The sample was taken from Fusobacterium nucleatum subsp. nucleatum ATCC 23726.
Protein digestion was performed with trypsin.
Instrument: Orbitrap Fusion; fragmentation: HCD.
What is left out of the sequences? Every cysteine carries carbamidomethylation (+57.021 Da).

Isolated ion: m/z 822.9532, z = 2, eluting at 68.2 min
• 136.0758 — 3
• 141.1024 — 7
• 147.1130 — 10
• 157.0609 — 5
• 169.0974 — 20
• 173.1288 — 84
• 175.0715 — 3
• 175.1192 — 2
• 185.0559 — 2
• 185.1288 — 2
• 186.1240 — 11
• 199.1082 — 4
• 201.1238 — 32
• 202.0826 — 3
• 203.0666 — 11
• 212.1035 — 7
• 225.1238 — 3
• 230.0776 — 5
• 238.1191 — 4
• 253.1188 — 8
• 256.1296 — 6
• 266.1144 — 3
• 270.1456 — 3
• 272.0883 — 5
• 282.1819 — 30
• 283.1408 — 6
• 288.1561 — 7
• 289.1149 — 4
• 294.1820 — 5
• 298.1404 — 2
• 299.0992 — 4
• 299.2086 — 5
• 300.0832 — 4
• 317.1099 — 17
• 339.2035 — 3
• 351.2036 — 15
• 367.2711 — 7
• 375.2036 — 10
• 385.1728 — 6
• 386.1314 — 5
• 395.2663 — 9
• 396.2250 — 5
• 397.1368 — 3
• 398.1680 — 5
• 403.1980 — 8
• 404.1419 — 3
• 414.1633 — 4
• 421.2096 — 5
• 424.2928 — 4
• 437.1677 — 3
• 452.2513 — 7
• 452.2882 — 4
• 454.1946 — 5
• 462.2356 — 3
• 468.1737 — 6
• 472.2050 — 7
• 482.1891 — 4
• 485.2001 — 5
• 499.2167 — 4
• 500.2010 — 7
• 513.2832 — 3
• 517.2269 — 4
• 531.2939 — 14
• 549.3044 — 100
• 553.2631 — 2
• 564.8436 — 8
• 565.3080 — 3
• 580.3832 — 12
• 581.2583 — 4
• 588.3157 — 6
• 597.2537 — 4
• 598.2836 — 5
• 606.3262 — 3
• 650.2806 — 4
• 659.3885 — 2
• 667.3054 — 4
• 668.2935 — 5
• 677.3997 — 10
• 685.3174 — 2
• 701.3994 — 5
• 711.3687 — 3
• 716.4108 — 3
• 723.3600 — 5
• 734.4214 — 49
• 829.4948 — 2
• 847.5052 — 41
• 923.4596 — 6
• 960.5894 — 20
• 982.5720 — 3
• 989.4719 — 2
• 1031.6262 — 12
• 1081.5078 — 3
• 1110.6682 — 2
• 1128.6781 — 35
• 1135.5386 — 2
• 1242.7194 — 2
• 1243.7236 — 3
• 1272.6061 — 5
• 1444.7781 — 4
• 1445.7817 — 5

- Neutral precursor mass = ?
  First m/z − 1.00728, then × 2: 1643.892 Da.

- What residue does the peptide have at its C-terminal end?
  K (lysine).

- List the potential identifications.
  SISDNPALLGKPTGFK
Certainty: 0.99
Also possible: none in contention

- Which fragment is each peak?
  147.1130 (y1 +K), 294.1820 (y2 +F), 351.2036 (y3 +G), 452.2513 (y4 +T), 549.3044 (y5 +P), 677.3997 (y6 +K), 734.4214 (y7 +G), 847.5052 (y8 +L), 960.5894 (y9 +L), 1031.6262 (y10 +A), 1128.6781 (y11 +P), 564.8436 (y11(2+)), 1242.7194 (y12 +N), 1444.7781 (y14 +SD), 201.1238 (b2 +SI), 288.1561 (b3 +S), 517.2269 (b5 +DN), 685.3174 (b7 +PA), 531.2939 (y5-H2O), 659.3885 (y6-H2O), 716.4108 (y7-H2O), 829.4948 (y8-H2O), 1110.6682 (y11-H2O), 270.1456 (b3-H2O), 385.1728 (b4-H2O), 499.2167 (b5-H2O), 500.2010 (b5-NH3), 597.2537 (b6-NH3), 667.3054 (b7-H2O), 668.2935 (b7-NH3), 173.1288 (a2), 141.1024 (internal PA-CO), 169.0974 (internal PA), 175.0715 (internal SD-CO), 185.0559 (internal SD-H2O), 185.1288 (internal AL), 186.1240 (internal GK), 199.1082 (internal PT), 202.0826 (internal DN-CO), 203.0666 (internal SD), 212.1035 (internal NP), 230.0776 (internal DN), 238.1191 (internal PTG-H2O), 256.1296 (internal PTG), 282.1819 (internal PAL), 283.1408 (internal NPA), 299.0992 (internal SDN-H2O), 299.2086 (internal LGK), 317.1099 (internal SDN), 395.2663 (internal PALL), 396.2250 (internal NPAL), 398.1680 (internal DNPA), 403.1980 (internal PTGF), 414.1633 (internal SDNP), 452.2882 (internal PALLG), 580.3832 (internal PALLGK), 1243.7236 (y12 isotope), 1445.7817 (y14 isotope)